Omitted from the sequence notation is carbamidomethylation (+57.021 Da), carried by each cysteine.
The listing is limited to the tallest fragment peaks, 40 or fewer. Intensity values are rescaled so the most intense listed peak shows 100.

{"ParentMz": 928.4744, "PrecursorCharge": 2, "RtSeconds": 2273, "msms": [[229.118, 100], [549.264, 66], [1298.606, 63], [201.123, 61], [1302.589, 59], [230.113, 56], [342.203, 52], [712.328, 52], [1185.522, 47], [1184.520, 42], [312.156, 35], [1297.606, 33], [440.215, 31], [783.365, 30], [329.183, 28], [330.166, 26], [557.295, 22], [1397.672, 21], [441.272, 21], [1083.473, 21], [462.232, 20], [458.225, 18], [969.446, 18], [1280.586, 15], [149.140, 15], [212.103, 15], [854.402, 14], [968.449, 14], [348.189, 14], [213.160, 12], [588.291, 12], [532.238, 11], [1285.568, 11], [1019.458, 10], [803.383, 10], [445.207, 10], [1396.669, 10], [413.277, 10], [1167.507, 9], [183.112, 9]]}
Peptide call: VELVLPWTDNTHNW(kyn)K
Confidence: 35%
Other contenders: VEIVLPWTDNTHNW(kyn)K 35%; other 30%
These differ only by I and L, which have the same mass.
Neutral mass: 1854.934 Da
Identified fragments (best match): y4 = 588.291, y6 = 803.383, y8 = 1019.458, y10 = 1302.589, b2 = 229.118, b3 = 342.203, b4 = 441.272, y10-NH3 = 1285.568, y11-H2O = 1397.672, a2 = 201.123, a4 = 413.277

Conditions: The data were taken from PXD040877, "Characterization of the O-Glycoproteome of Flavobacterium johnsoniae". This one is from Flavobacterium johnsoniae UW101. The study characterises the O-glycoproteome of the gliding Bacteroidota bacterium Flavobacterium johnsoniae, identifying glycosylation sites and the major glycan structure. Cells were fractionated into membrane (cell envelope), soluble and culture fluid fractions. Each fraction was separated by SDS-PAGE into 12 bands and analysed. Recorded for this sample: strain: UW101; extract: SDS-PAGE gel bands, trypsin digest. Peptides were generated by digestion with trypsin. Mass spectrometer used: Orbitrap Fusion Lumos.